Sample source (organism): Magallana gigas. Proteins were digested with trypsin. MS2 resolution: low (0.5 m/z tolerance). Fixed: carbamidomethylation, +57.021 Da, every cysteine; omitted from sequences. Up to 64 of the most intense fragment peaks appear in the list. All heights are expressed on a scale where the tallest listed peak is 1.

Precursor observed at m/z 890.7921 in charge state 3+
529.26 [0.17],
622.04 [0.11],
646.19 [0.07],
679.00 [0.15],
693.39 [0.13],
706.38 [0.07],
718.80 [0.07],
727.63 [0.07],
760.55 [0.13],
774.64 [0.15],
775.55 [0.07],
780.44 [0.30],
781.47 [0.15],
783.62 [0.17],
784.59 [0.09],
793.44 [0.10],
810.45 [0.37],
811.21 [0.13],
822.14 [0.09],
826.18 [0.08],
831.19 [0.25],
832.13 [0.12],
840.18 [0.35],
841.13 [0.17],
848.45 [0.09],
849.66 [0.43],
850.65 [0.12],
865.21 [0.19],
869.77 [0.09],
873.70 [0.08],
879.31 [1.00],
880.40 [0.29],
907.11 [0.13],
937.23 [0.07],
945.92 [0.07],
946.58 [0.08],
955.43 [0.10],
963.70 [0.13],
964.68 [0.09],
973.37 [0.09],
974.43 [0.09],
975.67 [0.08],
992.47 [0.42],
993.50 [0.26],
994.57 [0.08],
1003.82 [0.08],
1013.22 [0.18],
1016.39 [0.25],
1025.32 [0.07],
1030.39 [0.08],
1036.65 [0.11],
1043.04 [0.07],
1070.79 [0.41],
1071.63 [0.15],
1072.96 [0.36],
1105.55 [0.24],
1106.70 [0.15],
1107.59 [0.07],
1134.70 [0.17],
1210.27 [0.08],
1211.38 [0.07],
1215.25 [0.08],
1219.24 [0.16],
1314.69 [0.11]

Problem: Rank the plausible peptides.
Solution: EICKDVLDILDNHLIVSATTGESK
How sure: very strong, 99%
Other contenders: -

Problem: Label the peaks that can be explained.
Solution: 622.04 is y12++ or y6, 646.19 is b5, 679.00 is y13++, 693.39 is y7, 780.44 is y8, 781.47 is y8 iso1, 783.62 is b13++, 810.45 is y22+++, 840.18 is b14++, 849.66 is y16++, 879.31 is y9, 880.40 is y9 iso1, 907.11 is y17++, 945.92 is b16++, 955.43 is b8-H2O, 963.70 is y18++, 973.37 is b8, 992.47 is y10, 993.50 is y10 iso1, 1013.22 is y19++, 1025.32 is b18++, 1070.79 is y20++, 1105.55 is y11, 1106.70 is y11 iso1, 1134.70 is y21++, 1210.27 is b22-H2O++, 1219.24 is b22++, 1314.69 is b11

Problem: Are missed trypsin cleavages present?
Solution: 1 missed, following K4.

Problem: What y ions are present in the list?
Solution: y7, y8, y9, y10, y11, y13, y16, y17, y18, y19, y20, y21 and y22.

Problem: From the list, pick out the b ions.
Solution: b5, b8, b11, b13, b14, b16, b18 and b22.